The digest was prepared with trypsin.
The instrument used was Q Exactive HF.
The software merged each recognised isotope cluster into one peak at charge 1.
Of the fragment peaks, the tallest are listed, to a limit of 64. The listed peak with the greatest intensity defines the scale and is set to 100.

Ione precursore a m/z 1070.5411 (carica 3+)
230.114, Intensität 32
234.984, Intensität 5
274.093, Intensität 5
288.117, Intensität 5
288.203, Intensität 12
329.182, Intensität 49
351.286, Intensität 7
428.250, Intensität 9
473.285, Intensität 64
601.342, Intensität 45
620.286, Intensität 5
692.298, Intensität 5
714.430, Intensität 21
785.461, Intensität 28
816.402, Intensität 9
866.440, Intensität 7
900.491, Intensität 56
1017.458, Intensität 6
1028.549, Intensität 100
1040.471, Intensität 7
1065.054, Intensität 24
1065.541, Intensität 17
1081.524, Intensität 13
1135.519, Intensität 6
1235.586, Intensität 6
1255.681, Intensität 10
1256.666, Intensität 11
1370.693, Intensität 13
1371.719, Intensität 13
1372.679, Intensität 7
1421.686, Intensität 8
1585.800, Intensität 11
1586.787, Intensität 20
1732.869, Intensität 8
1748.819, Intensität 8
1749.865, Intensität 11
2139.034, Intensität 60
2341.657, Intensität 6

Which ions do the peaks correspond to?
230.114 → b2
288.203 → y2
329.182 → b3
428.250 → b4
473.285 → y4
601.342 → y5
714.430 → y6
785.461 → y7
900.491 → y8
1028.549 → y9
1065.054 → y19(2+)
1081.524 → b10
1255.681 → y11
1370.693 → y12
1585.800 → y14

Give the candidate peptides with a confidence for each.
TQVVSSTYNTPIGLYSQDNIQDALQGQIR, probability 99%

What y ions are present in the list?
y2, y4, y5, y6, y7, y8, y9, y11, y12, y14 and y19.

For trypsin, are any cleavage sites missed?
The peptide contains none.

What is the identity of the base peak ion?
That peak, m/z 1028.549, is y9: the last 9 residues (QDALQGQIR), charge 1+.